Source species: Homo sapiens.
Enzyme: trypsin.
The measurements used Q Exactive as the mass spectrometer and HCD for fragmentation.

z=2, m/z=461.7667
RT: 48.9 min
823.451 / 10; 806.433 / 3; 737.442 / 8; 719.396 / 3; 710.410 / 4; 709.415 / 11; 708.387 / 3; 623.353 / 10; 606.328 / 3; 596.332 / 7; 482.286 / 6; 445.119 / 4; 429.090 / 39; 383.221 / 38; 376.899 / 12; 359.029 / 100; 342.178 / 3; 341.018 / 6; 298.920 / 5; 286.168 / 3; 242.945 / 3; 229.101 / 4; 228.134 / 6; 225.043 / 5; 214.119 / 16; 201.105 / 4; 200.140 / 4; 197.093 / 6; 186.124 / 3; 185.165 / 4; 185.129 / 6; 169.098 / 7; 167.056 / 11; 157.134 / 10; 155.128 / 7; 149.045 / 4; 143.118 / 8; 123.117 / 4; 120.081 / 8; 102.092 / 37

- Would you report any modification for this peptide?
  Yes, specifically a heavy SILAC label on K8.

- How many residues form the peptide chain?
  Peptide length = 8 residues.

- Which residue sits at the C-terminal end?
  K (lysine).

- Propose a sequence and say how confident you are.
  1. VNINVPMK(+8)	0.99

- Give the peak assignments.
  155.128 y1+, 286.168 y2+, 383.221 y3+, 482.286 y4+, 596.332 y5+, 709.415 y6+, 823.451 y7+, 214.119 b2+, 806.433 y7-NH3+, 197.093 b2-NH3+, 186.124 a2+, 342.178 internal NIN

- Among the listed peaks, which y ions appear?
  y1, y2, y3, y4, y5, y6 and y7.

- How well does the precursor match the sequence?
  Error -0.9 ppm vs. calculated m/z 461.7671.

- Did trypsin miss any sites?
  Zero missed sites.

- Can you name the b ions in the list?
  b2.